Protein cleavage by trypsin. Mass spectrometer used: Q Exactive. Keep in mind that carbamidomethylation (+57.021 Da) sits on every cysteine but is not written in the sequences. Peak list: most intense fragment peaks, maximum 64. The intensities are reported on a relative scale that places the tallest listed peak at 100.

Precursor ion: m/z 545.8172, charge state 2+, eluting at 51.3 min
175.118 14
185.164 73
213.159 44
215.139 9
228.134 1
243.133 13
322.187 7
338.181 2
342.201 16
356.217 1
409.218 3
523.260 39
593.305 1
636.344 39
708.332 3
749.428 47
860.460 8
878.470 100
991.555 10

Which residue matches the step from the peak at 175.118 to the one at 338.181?
Gap 163.063: tyrosine (Y), residue mass 163.063.

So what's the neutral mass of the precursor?
(m/z − 1.00728) × 2 = 1089.620 Da.

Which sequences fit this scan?
VLELINAYR - near certain, 99%

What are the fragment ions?
175.118: y1; 185.164: a2; 213.159: b2; 215.139: internal-LE-CO; 228.134: internal-IN; 243.133: internal-LE; 338.181: y2; 342.201: b3; 356.217: internal-LEL; 409.218: y3; 523.260: y4; 636.344: y5; 749.428: y6; 860.460: y7-H2O; 878.470: y7; 991.555: y8